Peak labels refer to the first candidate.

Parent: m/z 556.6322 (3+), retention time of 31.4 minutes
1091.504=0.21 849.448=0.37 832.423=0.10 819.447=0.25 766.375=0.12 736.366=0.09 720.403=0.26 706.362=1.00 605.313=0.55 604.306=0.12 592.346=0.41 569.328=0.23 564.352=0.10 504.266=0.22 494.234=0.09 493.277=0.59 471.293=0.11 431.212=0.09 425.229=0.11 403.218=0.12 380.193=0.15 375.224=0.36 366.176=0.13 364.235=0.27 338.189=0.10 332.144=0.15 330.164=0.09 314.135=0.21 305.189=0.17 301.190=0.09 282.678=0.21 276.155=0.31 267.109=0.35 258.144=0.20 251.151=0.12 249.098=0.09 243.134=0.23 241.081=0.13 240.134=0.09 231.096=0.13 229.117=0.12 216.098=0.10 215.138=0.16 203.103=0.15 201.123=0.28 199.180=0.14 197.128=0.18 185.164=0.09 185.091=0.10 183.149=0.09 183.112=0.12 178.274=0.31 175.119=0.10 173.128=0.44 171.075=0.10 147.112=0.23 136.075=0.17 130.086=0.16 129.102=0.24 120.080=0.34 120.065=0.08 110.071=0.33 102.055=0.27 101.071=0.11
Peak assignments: 706.362 = y6, 493.277 = b4, 605.313 = y5, 592.346 = b5, 849.448 = b7, 375.224 = y3, 267.109 = int. HE, 110.071 = Imm-H, 276.155 = y2, 201.123 = int. EV-28, 102.055 = Imm-E, 364.235 = b3, 720.403 = b6, 819.447 = y7, 129.102 = y1-18, 243.134 = int. EL, 147.112 = y1, 504.266 = y4, 314.135 = int. TTE-18, 258.144 = y2-18, 197.128 = int. LT-18, 215.138 = int. LT, 130.086 = y1-17, 332.144 = int. TTE, 380.193 = int. LHE, 203.103 = int. TT, 199.180 = a2, 366.176 = int. HEV, 231.096 = int. TE, 251.151 = int. LH, 229.117 = int. EV, 425.229 = b7^2+, 101.071 = Imm-Q, 564.352 = a5, 832.423 = b7-17, 185.091 = int. TT-18, 431.212 = int. TTEV, 494.234 = int. HEVQ, 249.098 = int. HE-18, 330.164 = int. TEV
Assignment: LLHEVQELTTEVEK
Match probability: 99%
Mods: none
Chemical formula: C73H122N18O26
Calculated mass: 1666.8778 Da
Mass error: -1.8 ppm
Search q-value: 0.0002
Protein's organism: Homo sapiens
Neutral mass: 1666.875 Da

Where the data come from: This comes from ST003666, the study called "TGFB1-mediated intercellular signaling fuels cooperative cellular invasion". Organism(s): Homo sapiens. The study asks how leader and follower cell subpopulations, isolated from a collectively invading cancer cell population by image-guided selection (SaGA), communicate during cooperative invasion. Conditioned media from the two subpopulations were compared by label-free proteomics to define differences in their secreted proteins. Experimental condition: material: conditioned medium; strain: follower subpopulation. Proteins were cut into peptides with trypsin. Recorded with HCD fragmentation (instrument: Thermo Orbitrap Fusion Lumos Tribrid).